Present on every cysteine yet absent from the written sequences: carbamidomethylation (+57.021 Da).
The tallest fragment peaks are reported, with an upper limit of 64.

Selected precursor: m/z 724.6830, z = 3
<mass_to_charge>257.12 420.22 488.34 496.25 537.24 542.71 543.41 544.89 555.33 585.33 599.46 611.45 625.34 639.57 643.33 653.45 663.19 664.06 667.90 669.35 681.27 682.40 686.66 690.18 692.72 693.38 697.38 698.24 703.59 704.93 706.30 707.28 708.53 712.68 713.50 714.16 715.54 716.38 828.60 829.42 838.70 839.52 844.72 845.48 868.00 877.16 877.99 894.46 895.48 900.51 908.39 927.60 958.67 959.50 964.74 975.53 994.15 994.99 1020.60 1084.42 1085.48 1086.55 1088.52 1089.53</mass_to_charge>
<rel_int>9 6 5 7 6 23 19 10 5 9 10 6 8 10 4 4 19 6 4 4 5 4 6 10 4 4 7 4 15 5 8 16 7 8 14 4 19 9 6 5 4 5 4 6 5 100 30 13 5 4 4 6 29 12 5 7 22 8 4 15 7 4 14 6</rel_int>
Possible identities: {"NAAYPHLAHLPSAM(+15.99)ADSSFR": "high, 99%"}
Modifications: oxidation on M14; Elemental formula: C95H142N28O29S; Monoisotopic mass: 2171.0218 Da; Backbone bonds with an ion: 10 of 19; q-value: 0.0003; Cleavage: one end was not made by the enzyme; Order not shown by the fragments: N1-A2, H6-L7, P11-S12, A13-D16, S17-R20
Ion assignments: [(257.12, "b3"), (420.22, "b4"), (496.25, "y4"), (542.71, "y10 2+"), (544.89, "b10 2+"), (599.46, "y11 2+"), (639.57, "y17 3+"), (663.19, "y18 3+ or b13-H2O 2+"), (667.90, "y12 2+"), (703.59, "y13 2+"), (828.60, "y15 2+"), (877.16, "y16 2+"), (900.51, "y8"), (958.67, "y17 2+"), (975.53, "b9"), (994.15, "y18 2+"), (1084.42, "y10"), (1085.48, "y10 M+1"), (1088.52, "b10"), (1089.53, "b10 M+1")]

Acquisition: Recorded for this sample: run type: standard; material: synthetic tryptic peptide pool. Acquired on Orbitrap Fusion ETD with CID. Fragments were measured at unit resolution, so match them within 0.5 m/z. Origin: chemical peptide synthesis.